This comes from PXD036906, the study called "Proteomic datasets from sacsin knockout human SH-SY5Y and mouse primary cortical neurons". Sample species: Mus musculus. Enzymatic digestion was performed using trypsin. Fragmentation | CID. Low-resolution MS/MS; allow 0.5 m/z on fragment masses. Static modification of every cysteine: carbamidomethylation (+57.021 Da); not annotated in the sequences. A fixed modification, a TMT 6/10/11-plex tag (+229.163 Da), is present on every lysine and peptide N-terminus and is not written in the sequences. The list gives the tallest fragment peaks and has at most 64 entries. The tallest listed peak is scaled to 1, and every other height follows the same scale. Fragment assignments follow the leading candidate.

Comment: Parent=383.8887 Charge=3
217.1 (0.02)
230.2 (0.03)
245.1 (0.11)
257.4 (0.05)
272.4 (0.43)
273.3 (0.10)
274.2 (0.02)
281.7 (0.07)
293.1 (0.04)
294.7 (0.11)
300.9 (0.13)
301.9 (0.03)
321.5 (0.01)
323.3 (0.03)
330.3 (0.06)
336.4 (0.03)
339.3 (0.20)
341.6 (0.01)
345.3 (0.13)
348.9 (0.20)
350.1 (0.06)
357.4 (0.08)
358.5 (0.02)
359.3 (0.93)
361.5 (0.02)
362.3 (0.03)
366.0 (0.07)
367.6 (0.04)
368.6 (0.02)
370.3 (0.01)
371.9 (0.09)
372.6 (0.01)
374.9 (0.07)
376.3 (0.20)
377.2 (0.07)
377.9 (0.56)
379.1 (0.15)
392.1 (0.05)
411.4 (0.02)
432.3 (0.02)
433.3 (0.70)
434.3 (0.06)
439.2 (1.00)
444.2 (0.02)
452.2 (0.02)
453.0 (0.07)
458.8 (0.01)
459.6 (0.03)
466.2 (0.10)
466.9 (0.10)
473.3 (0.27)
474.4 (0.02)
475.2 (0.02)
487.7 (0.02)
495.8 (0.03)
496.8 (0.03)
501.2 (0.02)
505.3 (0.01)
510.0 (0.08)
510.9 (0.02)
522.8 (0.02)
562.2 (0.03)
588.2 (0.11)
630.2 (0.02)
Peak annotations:
  376.3 y1
  433.3 y2
  345.3 b1
  501.2 b3
  588.2 b4
  294.7 b4++
  359.3 b5++
  473.3 a3
  377.9 prec-H2O+++
  377.2 y1 isotope
  434.3 y2 isotope
Leading candidate: DVGSEGK
Estimated confidence: very likely, 90%
Modifications: only the fixed ones
Calculated monoisotopic mass: 1148.6443 Da
Precursor error: -0.0 ppm
Explained intensity: 44%
Bonds covered: 5 of 6
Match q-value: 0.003
Precursor neutral mass: 1148.644 Da
Residues the ladder does not order: V2-G3